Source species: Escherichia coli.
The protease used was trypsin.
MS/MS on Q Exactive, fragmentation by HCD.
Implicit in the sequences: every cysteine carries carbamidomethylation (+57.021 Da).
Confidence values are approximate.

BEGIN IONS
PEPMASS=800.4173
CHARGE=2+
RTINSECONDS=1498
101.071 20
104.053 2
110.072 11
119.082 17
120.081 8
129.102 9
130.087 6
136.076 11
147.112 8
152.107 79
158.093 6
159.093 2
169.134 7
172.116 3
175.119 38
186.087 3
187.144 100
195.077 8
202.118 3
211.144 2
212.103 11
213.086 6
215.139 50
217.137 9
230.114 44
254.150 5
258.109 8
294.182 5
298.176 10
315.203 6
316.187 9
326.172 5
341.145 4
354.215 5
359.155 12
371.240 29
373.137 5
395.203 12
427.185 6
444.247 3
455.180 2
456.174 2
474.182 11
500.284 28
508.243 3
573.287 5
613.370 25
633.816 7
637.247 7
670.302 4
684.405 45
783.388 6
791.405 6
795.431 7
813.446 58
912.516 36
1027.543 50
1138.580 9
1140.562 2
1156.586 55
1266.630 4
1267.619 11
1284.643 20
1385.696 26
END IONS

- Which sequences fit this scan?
  TLTQEDVEALEK[+68.0262]R
Posterior probability: 99%
Other possibilities: none

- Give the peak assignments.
  175.119: y1; 371.240: y2; 500.284: y3; 613.370: y4; 684.405: y5; 813.446: y6; 912.516: y7; 1027.543: y8; 1156.586: y9; 1284.643: y10; 1385.696: y11; 215.139: b2; 316.187: b3; 444.247: b4; 573.287: b5; 158.093: y1-NH3; 354.215: y2-NH3; 795.431: y6-H2O; 1138.580: y9-H2O; 1266.630: y10-H2O; 1267.619: y10-NH3; 633.816: y10-H2O++; 298.176: b3-H2O; 670.302: b6-H2O; 187.144: a2; 791.405: prec-H2O++; 202.118: internal TQ-CO; 212.103: internal TQ-H2O; 230.114: internal TQ; 258.109: internal QE; 326.172: internal EK[+68.0262]; 341.145: internal TQE-H2O; 359.155: internal TQE; 373.137: internal QED; 474.182: internal TQED; 101.071: immonium Q

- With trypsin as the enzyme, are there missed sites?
  No, none.

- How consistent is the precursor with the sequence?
  Against the calculated m/z of 800.4149, the error is +3.0 ppm.

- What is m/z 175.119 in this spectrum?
  The peak at m/z 175.119 is y1: the last residue (R), charge 1+.

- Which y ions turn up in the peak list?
  y1, y2, y3, y4, y5, y6, y7, y8, y9, y10 and y11.